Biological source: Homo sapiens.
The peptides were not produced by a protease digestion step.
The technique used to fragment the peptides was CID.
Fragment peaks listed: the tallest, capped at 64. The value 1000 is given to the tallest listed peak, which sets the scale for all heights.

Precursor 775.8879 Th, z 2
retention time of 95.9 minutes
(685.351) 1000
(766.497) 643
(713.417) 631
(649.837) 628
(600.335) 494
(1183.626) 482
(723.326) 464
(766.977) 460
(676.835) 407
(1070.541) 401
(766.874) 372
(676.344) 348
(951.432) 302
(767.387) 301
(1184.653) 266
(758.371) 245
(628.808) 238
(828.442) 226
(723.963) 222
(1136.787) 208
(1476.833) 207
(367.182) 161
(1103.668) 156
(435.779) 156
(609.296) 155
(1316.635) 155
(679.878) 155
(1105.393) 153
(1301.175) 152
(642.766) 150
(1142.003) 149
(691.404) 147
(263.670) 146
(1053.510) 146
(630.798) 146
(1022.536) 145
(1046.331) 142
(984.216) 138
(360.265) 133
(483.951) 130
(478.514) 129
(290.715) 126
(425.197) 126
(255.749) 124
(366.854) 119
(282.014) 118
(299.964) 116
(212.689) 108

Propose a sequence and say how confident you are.
LTKEQLDNQLDAY
Estimated confidence: very strong

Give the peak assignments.
  600.335 b5
  609.296 y5
  649.837 b11^2
  676.344 b12-H2O^2
  676.835 b12-NH3^2
  685.351 b12^2
  713.417 b6
  723.326 y6
  766.874 precursor-H2O^2
  767.387 precursor-NH3^2
  828.442 b7
  951.432 y8
  1053.510 b9-NH3
  1070.541 b9
  1183.626 b10

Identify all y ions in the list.
y5, y6 and y8.